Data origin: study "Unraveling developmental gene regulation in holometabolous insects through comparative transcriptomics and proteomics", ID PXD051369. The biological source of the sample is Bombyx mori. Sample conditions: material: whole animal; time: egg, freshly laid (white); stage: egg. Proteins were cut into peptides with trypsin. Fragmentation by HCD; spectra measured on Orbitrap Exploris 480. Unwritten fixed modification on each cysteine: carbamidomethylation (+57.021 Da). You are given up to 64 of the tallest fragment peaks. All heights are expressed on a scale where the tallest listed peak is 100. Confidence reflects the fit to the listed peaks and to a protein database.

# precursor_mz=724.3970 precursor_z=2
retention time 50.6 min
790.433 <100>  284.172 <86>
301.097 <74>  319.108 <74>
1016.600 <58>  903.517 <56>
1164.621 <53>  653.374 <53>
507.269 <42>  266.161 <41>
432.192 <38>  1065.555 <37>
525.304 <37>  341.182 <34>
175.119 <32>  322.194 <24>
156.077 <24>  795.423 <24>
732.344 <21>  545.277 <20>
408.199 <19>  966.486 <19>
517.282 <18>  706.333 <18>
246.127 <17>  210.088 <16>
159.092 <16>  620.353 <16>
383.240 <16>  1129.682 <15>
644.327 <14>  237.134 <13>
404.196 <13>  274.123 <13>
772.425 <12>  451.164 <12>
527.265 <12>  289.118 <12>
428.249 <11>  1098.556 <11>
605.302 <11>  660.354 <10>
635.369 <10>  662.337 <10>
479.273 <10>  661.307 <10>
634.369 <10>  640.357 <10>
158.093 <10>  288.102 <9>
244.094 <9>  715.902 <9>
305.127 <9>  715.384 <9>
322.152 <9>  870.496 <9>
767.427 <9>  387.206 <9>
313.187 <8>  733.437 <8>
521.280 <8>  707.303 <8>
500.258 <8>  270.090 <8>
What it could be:
1. GTCILLHGNVVHK [99%]
Theoretical neutral mass: 1446.7766 Da
Explained intensity: 62%
Cleavages seen: 8 of 12
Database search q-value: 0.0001
Neutral mass: 1446.779 Da
Ion assignments: 237.134 = int(VH), 246.127 = int(CI-CO), 266.161 = y2-H2O, 274.123 = int(CI), 284.172 = y2, 301.097 = b3-H2O, 313.187 = int(NVV), 319.108 = b3, 383.240 = y3, 387.206 = y7-NH3 2+, 404.196 = a4, 408.199 = int(HGNV), 432.192 = b4, 517.282 = a5, 527.265 = b5-H2O, 545.277 = b5, 653.374 = y6, 767.427 = a7, 790.433 = y7, 795.423 = b7, 903.517 = y8, 966.486 = b9, 1016.600 = y9, 1065.555 = b10, 1129.682 = y10, 1164.621 = b11